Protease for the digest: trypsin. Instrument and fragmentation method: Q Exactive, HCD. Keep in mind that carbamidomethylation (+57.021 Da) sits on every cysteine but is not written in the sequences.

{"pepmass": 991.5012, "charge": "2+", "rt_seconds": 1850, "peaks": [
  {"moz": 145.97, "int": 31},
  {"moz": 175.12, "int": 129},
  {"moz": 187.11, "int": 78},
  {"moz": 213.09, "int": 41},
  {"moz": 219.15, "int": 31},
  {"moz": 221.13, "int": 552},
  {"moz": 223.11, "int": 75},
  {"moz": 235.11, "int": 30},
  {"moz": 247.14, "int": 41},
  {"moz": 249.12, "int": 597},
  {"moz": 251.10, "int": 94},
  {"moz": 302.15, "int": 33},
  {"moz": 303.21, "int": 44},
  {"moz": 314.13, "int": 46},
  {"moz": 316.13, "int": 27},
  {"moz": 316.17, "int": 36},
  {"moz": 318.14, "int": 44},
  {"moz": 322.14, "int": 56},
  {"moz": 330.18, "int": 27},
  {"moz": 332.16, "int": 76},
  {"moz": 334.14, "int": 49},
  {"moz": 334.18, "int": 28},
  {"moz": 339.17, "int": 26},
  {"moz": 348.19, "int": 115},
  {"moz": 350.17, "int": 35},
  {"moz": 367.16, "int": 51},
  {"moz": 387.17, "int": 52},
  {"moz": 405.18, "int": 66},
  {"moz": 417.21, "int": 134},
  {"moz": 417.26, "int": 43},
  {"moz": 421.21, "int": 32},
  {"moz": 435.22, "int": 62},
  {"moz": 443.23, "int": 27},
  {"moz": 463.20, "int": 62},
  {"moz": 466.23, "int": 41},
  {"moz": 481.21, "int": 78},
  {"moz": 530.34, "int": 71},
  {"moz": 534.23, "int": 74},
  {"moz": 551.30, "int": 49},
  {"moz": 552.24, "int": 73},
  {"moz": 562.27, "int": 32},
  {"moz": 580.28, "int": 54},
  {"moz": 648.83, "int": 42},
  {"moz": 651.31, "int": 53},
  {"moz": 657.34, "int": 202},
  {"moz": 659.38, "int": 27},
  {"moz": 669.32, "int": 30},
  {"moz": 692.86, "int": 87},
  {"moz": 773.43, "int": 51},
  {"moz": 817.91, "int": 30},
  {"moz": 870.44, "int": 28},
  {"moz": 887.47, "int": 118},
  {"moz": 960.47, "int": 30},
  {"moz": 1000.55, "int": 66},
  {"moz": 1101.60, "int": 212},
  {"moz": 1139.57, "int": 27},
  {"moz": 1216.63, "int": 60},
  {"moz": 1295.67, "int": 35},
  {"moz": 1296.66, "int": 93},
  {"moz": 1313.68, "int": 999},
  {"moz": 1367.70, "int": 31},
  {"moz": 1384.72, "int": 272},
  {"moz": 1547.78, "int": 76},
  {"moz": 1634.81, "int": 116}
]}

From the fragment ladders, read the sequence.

Precursor m/z 991.5012 at 2+ works out to 1980.988 Da neutral mass.

y series from the C-terminal end, starting value H2O + H+ (19.018):
y1 175.12: +156.10 = R
y2 303.21: +128.09 = K
y3 417.26: +114.05 = N
y4 530.34: +113.08 = L/I
y5 659.38: +129.04 = E
y6 773.43: +114.05 = N
y7 887.47: +114.04 = N
y8 1000.55: +113.08 = L/I
y9 1101.60: +101.05 = T
y10 1216.63: +115.03 = D
y11 1313.68: +97.05 = P
y12 1384.72: +71.04 = A
y13 1547.78: +163.06 = Y
y14 1634.81: +87.03 = S
Remaining mass between the last y ion and MH+: 347.19 = an unresolved gap

For the b series, read from the N-terminus and start from a proton (1.007):
b2 249.12: +248.11 = a gap consistent with F + T
b3 348.19: +99.07 = V
b4 435.22: +87.03 = S
b6 669.32: +234.10 = a gap consistent with A + Y, or F + S, or H + P

Combined: {248.11}VSYAPDTLNNELNKR. These steps give only the mass of each gap. Read L as L or I.

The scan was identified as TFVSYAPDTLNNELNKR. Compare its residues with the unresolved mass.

The gap of 248.11 is TF, calculated 248.116.
The peptide's calculated mass is 1980.991 Da.

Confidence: 99%
Peak assignments: 175.12 [y1] | 187.11 [int(VS)] | 213.09 [int(PD)] | 219.15 [int(FV-CO)] | 221.13 [a2] | 223.11 [int(SY-CO)] | 235.11 [int(YA)] | 247.14 [int(FV)] | 249.12 [b2] | 251.10 [int(SY)] | 303.21 [y2] | 314.13 [int(PDT)] | 316.17 [int(FVS-H2O)] | 322.14 [int(SYA)] | 330.18 [b3-H2O] | 332.16 [int(YAP)] | 334.18 [int(FVS)] | 348.19 [b3] | 350.17 [int(VSY)] | 417.21 [b4-H2O] | 417.26 [y3] | 421.21 [int(VSYA)] | 435.22 [b4] | 443.23 [int(TLNN)] | 530.34 [y4] | 551.30 [y9^2] | 580.28 [b5-H2O] | 648.83 [y11-NH3^2] | 651.31 [b6-H2O] | 657.34 [y11^2] | 659.38 [y5] | 669.32 [b6] | 692.86 [y12^2] | 773.43 [y6] | 817.91 [y14^2] | 870.44 [y7-NH3] | 887.47 [y7] | 1000.55 [y8] | 1101.60 [y9] | 1216.63 [y10] | 1295.67 [y11-H2O] | 1296.66 [y11-NH3] | 1313.68 [y11] | 1367.70 [y12-NH3] | 1384.72 [y12] | 1547.78 [y13] | 1634.81 [y14]